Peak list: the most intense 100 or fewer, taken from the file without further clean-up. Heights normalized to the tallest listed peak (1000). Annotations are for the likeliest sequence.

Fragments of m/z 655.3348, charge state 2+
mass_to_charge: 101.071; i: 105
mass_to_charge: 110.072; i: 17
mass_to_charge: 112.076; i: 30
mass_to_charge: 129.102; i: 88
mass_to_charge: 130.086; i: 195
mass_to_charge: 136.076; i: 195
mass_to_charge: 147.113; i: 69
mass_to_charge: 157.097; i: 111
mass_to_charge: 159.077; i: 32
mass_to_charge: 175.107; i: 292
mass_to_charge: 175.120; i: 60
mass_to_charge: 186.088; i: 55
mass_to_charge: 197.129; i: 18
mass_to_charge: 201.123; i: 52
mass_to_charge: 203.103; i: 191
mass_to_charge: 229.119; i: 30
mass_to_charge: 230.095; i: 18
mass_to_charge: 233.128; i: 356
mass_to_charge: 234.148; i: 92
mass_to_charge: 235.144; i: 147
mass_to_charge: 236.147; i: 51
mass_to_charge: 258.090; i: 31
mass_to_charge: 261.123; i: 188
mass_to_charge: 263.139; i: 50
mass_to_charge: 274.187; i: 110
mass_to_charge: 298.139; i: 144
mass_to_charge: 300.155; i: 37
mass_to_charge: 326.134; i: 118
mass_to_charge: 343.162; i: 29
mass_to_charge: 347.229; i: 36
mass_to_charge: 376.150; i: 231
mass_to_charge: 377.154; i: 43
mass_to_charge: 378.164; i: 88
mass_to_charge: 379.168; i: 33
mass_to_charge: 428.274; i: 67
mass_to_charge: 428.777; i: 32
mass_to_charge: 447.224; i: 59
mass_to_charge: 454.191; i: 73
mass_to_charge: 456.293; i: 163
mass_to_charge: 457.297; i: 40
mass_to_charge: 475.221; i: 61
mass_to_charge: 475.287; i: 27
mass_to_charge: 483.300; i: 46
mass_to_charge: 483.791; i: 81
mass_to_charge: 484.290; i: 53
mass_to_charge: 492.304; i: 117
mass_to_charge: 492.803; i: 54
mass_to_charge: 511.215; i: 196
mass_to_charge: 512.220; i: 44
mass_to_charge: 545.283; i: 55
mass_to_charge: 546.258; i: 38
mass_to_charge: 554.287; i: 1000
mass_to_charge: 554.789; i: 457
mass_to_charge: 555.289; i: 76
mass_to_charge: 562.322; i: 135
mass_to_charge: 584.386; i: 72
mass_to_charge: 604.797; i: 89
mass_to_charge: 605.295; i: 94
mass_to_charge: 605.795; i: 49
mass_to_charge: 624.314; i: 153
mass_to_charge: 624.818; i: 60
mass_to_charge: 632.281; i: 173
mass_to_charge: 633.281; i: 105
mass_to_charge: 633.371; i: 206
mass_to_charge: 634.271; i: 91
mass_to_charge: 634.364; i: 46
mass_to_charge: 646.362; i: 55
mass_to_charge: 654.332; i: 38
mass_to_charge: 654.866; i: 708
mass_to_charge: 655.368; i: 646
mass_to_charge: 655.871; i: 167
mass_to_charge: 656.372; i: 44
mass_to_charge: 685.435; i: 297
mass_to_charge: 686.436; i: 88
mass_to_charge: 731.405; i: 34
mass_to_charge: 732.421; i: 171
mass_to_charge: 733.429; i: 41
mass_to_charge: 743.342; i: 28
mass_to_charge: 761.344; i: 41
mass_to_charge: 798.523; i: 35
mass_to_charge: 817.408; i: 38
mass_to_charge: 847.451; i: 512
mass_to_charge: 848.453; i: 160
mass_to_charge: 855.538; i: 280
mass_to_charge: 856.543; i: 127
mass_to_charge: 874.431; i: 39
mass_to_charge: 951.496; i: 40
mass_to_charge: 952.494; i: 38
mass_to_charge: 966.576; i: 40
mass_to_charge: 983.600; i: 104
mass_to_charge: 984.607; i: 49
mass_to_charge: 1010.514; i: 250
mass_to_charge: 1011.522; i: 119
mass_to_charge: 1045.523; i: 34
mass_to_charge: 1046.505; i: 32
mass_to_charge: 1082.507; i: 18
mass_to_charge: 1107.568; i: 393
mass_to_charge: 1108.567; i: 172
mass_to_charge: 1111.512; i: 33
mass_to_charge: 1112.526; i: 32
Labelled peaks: imm. Q = 101.071; y1-H2O = 129.102; y1-NH3 = 130.086; imm. Y = 136.076; y1 = 147.113; internal AS = 159.077; a2 = 175.107; internal IS = 201.123; b2 = 203.103; internal PY-CO = 233.128; y2 = 234.148; internal PY = 261.123; b3 = 300.155; y3 = 347.229; internal PYD = 376.150; internal PYD+i = 377.154; internal YDV = 378.164; internal YDV+i = 379.168; internal PYDV = 475.221; y4 = 475.287; internal PYDVA = 546.258; y10^2 = 554.287; y10^2+i = 554.789; y10^2+2i = 555.289; y5 = 562.322; y7 = 732.421; y7+i = 733.429; y8 = 847.451; y8+i = 848.453; y9 = 1010.514; y9+i = 1011.522; y10 = 1107.568; y10+i = 1108.567
Candidate peptides:
* TTPYDVASQISK (99%)
Modified residues: none
Monoisotopic mass: 1308.6561 Da
Mass error: -0.8 ppm
Share of listed intensity explained: 48%
Backbone bonds with an ion: 9 of 11
Organism: Nezara viridula
Order taken from the database: V6-A7

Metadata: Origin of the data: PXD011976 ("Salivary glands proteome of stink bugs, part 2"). Sample organism: Nezara viridula. The sample: material: salivary glands; sex and stage: mature female; extract: soluble protein extract, trypsin digest. Digestion was done with trypsin. Which instrument? Q Exactive Plus.